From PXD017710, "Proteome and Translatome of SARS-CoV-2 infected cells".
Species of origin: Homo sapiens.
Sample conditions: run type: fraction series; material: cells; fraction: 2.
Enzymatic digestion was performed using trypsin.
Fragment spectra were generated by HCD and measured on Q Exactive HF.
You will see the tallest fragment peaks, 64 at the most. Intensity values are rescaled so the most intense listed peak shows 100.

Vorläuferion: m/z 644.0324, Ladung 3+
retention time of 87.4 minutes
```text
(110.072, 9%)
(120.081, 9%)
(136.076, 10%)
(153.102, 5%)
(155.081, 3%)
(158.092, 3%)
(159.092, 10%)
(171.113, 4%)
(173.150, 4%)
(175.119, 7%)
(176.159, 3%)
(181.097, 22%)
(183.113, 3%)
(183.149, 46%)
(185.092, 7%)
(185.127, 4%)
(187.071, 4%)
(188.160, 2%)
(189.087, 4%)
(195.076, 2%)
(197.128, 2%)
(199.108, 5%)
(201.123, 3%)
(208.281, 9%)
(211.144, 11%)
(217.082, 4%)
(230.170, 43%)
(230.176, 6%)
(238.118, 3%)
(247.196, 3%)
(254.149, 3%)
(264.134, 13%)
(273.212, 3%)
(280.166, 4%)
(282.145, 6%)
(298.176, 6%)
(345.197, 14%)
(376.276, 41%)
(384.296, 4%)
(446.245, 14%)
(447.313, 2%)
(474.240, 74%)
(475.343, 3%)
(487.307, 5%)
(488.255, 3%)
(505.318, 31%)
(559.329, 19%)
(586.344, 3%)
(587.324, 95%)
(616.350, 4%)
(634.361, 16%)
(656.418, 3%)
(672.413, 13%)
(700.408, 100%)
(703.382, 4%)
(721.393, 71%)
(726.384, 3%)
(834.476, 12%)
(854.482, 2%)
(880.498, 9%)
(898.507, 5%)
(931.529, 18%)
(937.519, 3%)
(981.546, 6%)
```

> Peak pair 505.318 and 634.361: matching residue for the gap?
The difference is 129.043, which corresponds to glutamate (E), residue mass 129.043.

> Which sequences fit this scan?
  [TMT6plex]-DEILPTTPISEQ[Deamidated]K[TMT6plex] (99%)

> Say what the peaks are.
171.113 is internal-PT-CO | 181.097 is internal-PT-H2O | 183.113 is internal-IS-H2O | 183.149 is internal-LP-CO | 189.087 is internal-SE-CO | 199.108 is internal-PT | 201.123 is internal-IS | 211.144 is internal-LP | 217.082 is internal-SE | 230.170 is tag ion | 280.166 is internal-PIS-H2O | 298.176 is internal-PIS | 345.197 is b1 | 376.276 is y1 | 446.245 is a2 | 474.240 is b2 | 487.307 is y2-H2O | 505.318 is y2 | 559.329 is a3 | 587.324 is b3 | 616.350 is y3-H2O | 634.361 is y3 | 672.413 is a4 | 700.408 is b4 | 703.382 is y4-H2O | 721.393 is y4 | 834.476 is y5 | 880.498 is b6-H2O | 898.507 is b6 | 931.529 is y6 | 981.546 is b7-H2O

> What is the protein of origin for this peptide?
Small ribosomal subunit protein uS3 (RPS3, P23396), residues 215 to 227.

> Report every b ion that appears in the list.
b1, b2, b3, b4 and b6.

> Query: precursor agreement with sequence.
Compared with the calculated m/z (644.0310), the error amounts to +2.1 ppm.

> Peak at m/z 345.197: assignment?
The ion b1 gives the peak at m/z 345.197; it corresponds to the first residue (D), charge 1+.